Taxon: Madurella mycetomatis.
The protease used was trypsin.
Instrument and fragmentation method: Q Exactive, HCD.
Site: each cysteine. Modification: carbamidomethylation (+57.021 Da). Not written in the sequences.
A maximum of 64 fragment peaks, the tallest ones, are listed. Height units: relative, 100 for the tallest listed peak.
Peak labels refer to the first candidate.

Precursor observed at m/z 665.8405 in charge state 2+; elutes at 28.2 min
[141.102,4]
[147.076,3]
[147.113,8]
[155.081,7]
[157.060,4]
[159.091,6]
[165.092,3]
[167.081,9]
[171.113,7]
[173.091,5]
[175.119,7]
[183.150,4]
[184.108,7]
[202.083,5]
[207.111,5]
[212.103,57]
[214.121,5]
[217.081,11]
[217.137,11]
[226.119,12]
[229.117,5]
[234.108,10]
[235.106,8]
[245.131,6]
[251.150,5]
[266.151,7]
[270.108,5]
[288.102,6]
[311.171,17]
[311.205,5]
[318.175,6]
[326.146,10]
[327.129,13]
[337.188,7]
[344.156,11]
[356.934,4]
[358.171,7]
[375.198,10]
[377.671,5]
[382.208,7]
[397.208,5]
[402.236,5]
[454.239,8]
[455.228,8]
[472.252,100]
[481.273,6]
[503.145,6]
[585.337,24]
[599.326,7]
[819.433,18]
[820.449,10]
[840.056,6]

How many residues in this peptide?
Number of residues: 13.

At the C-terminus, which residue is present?
K, that is, lysine.

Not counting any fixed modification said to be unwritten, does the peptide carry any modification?
No.

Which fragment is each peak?
147.113 y1 +K, 318.175 y3 +GN, 375.198 y4 +G, 472.252 y5 +P, 585.337 y6 +L, 819.433 y8 +AY, 202.083 b2 +SN, 358.171 y4-NH3, 455.228 y5-NH3, 212.103 PGG internal, 311.171 PNV internal, 326.146 NPN internal, 382.208 PNVA internal

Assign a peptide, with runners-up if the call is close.
SNPNVAYLPGGNK
Certainty: confident, 99%

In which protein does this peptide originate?
Prohibitin (MMYC01_201135, A0A175WDS8), residues 253 to 265.

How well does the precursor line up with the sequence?
The deviation from the calculated m/z of 665.8411 is -1.0 ppm.

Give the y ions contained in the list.
y1, y3, y4, y5, y6 and y8.

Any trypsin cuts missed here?
No missed sites.